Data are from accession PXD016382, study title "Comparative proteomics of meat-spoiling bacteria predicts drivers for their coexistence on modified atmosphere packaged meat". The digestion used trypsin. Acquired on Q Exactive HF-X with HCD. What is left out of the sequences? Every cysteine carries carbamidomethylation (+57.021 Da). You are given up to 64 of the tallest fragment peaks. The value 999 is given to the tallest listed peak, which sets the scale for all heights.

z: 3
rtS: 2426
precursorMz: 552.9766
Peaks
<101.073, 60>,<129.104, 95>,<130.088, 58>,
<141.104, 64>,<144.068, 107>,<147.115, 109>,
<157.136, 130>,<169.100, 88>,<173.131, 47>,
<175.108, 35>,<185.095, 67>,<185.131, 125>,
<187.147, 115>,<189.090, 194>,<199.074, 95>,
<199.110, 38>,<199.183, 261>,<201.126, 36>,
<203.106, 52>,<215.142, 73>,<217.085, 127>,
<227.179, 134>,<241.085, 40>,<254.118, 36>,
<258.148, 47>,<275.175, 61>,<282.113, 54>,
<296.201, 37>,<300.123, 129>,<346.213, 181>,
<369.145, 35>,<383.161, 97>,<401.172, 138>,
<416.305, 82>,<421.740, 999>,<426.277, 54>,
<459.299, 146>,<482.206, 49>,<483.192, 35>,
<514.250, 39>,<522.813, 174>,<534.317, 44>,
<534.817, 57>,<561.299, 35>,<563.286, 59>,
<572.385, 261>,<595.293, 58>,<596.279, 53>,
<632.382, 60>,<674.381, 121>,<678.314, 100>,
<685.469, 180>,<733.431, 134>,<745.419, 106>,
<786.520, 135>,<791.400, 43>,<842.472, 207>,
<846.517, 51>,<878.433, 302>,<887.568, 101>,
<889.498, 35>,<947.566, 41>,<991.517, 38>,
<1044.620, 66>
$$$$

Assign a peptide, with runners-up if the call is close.
QEQNIPTITTDLRK [almost certain, 99%]

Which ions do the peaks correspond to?
101.073 a1 | 129.104 y1-H2O | 130.088 y1-NH3 | 147.115 y1 | 241.085 b2-NH3 | 369.145 b3-NH3 | 416.305 y3 | 482.206 b4-H2O | 483.192 b4-NH3 | 522.813 y9++ | 595.293 b5-H2O | 596.279 b5-NH3 | 632.382 y5 | 733.431 y6 | 846.517 y7 | 947.566 y8 | 1044.620 y9
Another precursor seems to contribute: ILSIDTETGR (2+), giving 227.179 b2 | 563.286 y5 | 678.314 y6 | 791.400 y7 | 878.433 y8 | 991.517 y9